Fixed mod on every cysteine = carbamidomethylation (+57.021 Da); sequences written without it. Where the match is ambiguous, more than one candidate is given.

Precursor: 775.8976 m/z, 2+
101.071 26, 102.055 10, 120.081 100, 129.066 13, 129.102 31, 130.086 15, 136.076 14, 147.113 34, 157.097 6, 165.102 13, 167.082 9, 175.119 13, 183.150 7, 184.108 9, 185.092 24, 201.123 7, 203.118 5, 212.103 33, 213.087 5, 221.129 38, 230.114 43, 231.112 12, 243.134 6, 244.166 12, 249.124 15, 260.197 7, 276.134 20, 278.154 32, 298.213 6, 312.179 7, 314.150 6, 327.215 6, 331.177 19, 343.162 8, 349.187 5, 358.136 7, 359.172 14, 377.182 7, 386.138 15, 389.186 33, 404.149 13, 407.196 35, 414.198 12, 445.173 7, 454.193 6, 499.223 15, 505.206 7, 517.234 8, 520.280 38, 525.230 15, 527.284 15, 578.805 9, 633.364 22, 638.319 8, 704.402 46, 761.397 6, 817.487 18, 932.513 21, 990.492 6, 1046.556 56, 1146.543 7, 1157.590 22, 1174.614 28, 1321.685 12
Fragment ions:
147.113  y1
278.154  y2
407.196  y3
520.280  y4
633.364  y5
704.402  y6
817.487  y7
932.513  y8
1046.556  y9
1174.614  y10
1321.685  y11
129.066  b2
230.114  b3
377.182  b4
129.102  y1-18
130.086  y1-17
389.186  y3-18
1157.590  y10-17
578.805  y10-18^2+
212.103  b3-18
359.172  b4-18
101.071  a2
349.187  a4
221.129  int. TF-28
231.112  int. TF-18
243.134  int. IE
249.124  int. TF
276.134  int. FQ
298.213  int. IAL
343.162  int. NDI
358.136  int. QND
414.198  int. NDIA
505.206  int. FQND
102.055  immonium E
120.081  immonium F
Peptide matches:
1. GATFQNDIALIEMK	near certain
Elemental formula: C68H111N17O22S
Theoretical neutral mass: 1549.7810 Da
Mass error: -0.2 ppm
Matched intensity: 74%
Bonds covered: 12 of 13
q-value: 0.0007
Organism: Mus musculus
Observed mass: 1549.781 Da
Peptide ends: one end was not made by the enzyme
Stretches of unproven order: G1-A2

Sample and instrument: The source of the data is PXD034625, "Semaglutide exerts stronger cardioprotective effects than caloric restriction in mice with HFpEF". This sample is of Mus musculus origin. Conditions of this sample: material: blood plasma. The peptides result from digestion with trypsin. Fragment ions were generated by HCD.